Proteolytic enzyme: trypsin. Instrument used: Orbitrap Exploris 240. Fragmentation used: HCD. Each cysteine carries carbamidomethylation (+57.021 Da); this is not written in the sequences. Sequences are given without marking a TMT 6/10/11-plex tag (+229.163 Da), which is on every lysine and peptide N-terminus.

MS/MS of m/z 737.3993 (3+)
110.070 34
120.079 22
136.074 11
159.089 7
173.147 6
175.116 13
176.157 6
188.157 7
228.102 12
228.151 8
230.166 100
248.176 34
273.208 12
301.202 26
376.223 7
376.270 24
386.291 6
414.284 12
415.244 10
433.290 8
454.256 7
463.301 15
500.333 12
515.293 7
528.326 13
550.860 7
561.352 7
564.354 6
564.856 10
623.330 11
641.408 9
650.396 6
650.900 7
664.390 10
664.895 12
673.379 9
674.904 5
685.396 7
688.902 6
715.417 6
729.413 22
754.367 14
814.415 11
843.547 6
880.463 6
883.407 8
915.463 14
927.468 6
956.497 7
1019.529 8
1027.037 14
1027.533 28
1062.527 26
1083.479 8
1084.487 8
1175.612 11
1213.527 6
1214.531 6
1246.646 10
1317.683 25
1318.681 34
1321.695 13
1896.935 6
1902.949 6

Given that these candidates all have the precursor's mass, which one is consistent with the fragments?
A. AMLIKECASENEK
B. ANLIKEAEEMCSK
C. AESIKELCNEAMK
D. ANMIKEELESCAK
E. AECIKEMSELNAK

B fits best.

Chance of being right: 0.99
Fragment assignments:
y1 +K: 376.270
y2 +S: 463.301
y3 +C: 623.330
y4 +M: 754.367
y5 +E: 883.407
y7 +AE: 1083.479
b1 +A: 301.202
b2 +N: 415.244
b3 +L: 528.326
b4 +I: 641.408
b6++ +KE: 564.354
b8++ +AE: 664.390
a1: 273.208
a3: 500.333
whole tag: 230.166
b8++ isotope: 664.895
y7 isotope: 1084.487